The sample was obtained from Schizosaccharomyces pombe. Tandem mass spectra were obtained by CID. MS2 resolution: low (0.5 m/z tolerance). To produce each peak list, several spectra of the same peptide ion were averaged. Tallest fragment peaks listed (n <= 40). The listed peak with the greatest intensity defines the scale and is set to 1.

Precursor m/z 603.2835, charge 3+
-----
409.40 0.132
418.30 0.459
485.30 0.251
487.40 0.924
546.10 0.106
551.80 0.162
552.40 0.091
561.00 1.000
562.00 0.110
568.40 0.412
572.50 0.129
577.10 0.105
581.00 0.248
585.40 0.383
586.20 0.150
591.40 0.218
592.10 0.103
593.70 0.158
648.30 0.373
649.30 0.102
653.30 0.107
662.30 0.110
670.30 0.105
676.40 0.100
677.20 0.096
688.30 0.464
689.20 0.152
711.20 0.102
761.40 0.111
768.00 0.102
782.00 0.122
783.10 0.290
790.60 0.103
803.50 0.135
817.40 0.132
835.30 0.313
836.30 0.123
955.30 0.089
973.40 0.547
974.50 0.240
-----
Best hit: TTAWEVM[+15.9949]PDLYFYR (99%)
Formula: C85H118N18O24S | Monoisotopic mass: 1806.8287 Da | Share of listed intensity explained: 65% | Bonds covered: 7 of 13 | From protein: Small ribosomal subunit protein uS2B (rps002, Q9P546) | Location: 195-208 | Stretches of unproven order: W4-V6, P8-D9, F12-R14
Fragment matches: b7-H2O²⁺ (409.40), b7²⁺ (418.30), y3 (485.30), y7²⁺ (487.40), y8²⁺ (561.00), b10²⁺ (581.00), y4 (648.30), y4 isotope (649.30), b11-H2O²⁺ (653.30), b11²⁺ (662.30), b6-H2O (670.30), b6 (688.30), b6 isotope (689.20), y5 (761.40), y11²⁺ (768.00), y12²⁺ (803.50), b7 (835.30), b7 isotope (836.30), y7 (973.40), y7 isotope (974.50)